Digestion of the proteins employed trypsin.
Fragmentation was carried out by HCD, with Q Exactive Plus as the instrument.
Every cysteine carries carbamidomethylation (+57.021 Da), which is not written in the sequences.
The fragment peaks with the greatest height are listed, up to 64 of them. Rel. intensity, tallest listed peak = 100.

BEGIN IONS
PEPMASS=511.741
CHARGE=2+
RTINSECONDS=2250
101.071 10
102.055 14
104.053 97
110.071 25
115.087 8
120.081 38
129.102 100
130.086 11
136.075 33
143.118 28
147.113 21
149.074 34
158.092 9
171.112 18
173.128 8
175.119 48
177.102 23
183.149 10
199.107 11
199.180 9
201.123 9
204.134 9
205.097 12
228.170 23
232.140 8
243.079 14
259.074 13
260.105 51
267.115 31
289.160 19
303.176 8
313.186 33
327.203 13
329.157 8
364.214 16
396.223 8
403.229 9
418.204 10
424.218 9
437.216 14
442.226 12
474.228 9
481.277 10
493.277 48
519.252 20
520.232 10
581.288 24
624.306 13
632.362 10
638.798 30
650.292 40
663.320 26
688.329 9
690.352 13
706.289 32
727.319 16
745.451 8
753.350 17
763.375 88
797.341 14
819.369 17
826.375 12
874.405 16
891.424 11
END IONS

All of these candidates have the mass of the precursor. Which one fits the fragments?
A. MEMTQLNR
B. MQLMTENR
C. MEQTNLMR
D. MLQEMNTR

Select B (MQLMTENR). Matched b and y ions by option: 3 for A, 8 for B, 2 for C and 3 for D.

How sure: secure, 99%
Assignments:
101.071 immonium Q
102.055 immonium E
104.053 immonium M
158.092 y1-NH3
175.119 y1
243.079 b2-NH3
260.105 b2
289.160 y2
418.204 y3
437.216 y7-H2O^2
519.252 y4
650.292 y5
763.375 y6
874.405 y7-NH3
891.424 y7